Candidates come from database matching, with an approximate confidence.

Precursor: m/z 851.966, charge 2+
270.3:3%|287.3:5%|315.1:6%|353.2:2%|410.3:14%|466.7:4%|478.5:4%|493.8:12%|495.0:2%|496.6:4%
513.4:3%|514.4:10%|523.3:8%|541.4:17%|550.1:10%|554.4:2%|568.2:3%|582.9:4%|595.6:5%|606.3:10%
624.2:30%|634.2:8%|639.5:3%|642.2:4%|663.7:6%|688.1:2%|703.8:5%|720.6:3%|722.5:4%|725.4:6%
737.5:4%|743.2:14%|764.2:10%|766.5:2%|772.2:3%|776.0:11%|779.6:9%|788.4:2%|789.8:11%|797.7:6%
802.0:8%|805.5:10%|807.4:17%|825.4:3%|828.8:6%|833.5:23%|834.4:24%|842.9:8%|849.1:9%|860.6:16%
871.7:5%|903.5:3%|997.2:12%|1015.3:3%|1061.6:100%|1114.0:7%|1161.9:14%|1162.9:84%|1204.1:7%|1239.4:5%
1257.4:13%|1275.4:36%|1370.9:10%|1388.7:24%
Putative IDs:
* TGGVILTPEEIVEFAK	high, 90%
Modifications: none
Chemical formula: C78H127N17O25
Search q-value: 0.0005
Organism: Eubacterium maltosivorans
Residues whose order the peaks leave open: T1-V4, P8-K16
Explained peaks: [(287.3, "a4"), (315.1, "b4"), (410.3, "b5-H2O"), (513.4, "a6"), (523.3, "b6-H2O"), (541.4, "b6"), (624.2, "b7-H2O"), (642.2, "b7"), (764.2, "y14-H2O^2+"), (842.9, "parent-H2O^2+"), (1061.6, "y9"), (1162.9, "y10"), (1275.4, "y11"), (1370.9, "y12-H2O"), (1388.7, "y12")]

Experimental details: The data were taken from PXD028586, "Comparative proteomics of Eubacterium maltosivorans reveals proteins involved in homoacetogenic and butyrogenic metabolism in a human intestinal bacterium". The sample analysed here came from Eubacterium maltosivorans. Eubacterium maltosivorans, a human intestinal acetogen, was grown on lactate plus acetate, on H2/CO2, or on glucose to find proteins involved in lactate use and in the Wood-Ljungdahl pathway. Cell proteomes from each growth condition (three biological replicates each) were compared. Conditions of this sample: material: cells; time: late exponential phase. The proteins had been digested by trypsin. Precursors were fragmented using CID; instrument: LTQ Orbitrap. Fragment m/z values are accurate only to about 0.5.